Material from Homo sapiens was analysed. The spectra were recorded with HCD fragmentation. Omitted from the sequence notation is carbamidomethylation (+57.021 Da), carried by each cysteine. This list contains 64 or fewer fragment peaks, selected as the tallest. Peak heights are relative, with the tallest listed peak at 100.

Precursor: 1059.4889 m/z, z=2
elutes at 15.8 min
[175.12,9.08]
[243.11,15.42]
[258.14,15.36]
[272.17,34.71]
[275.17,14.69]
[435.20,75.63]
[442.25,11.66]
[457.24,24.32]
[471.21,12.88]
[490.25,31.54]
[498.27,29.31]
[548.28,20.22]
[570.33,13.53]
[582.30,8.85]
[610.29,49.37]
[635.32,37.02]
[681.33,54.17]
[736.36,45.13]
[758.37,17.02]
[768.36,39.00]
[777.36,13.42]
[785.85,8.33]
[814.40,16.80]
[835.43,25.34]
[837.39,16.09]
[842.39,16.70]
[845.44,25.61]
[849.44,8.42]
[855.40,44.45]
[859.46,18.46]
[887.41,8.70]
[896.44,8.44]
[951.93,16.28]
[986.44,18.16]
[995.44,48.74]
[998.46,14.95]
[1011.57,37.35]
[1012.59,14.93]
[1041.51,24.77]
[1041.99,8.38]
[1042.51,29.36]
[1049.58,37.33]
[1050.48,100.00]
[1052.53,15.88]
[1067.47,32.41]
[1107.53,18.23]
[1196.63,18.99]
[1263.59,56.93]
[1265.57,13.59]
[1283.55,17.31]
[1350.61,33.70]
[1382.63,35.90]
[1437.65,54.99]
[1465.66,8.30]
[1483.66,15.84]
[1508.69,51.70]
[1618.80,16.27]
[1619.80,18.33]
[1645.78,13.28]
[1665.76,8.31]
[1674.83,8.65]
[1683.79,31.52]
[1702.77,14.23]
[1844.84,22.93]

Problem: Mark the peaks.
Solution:
258.14 y2-NH3+
275.17 y2+
435.20 y3+
548.28 y4+
582.30 a6+
610.29 b6+
635.32 y5+
681.33 b7+
736.36 y6+
768.36 b8+
785.85 b16++
835.43 y7+
837.39 b9-H2O+
842.39 b17++
855.40 b9+
887.41 y17++
951.93 y18++
986.44 b19++
995.44 y19++
1050.48 precursor-H2O++
1067.47 b11+
1263.59 y11+
1283.55 b13+
1350.61 y12+
1382.63 b14+
1437.65 y13+
1465.66 b15-H2O+
1483.66 b15+
1508.69 y14+
1665.76 b17-H2O+
1683.79 b17+
1702.77 y16+

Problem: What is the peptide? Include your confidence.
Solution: KSEAGHASSPDSEVTSLCQK (confidence 99%)